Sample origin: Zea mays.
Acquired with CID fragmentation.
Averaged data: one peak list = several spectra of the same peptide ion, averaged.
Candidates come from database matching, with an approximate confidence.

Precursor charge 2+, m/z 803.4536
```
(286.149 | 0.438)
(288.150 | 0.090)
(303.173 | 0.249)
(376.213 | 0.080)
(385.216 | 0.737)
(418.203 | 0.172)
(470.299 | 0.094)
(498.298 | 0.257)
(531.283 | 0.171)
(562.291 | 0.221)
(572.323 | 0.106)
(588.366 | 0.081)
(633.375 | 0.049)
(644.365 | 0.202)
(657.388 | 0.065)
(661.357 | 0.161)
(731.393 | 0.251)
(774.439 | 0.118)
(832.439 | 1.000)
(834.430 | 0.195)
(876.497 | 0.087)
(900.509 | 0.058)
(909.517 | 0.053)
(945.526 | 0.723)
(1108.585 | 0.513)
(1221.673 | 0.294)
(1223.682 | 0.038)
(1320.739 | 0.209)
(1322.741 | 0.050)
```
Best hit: VWVLYLTSLLDQR, near certain, 99%
Intensity explained: 88%
Order not fixed by the main ion series: V1-W2, Q12-R13
What each peak is: b2 = 286.149 | y2 = 303.173 | VLY internal = 376.213 | b3 = 385.216 | y3 = 418.203 | a4 = 470.299 | b4 = 498.298 | y4 = 531.283 | WVLY internal = 562.291 | a5 = 633.375 | y5 = 644.365 | b5 = 661.357 | y6 = 731.393 | b6 = 774.439 | y7 = 832.439 | y8 = 945.526 | y9 = 1108.585 | y10 = 1221.673 | y11 = 1320.739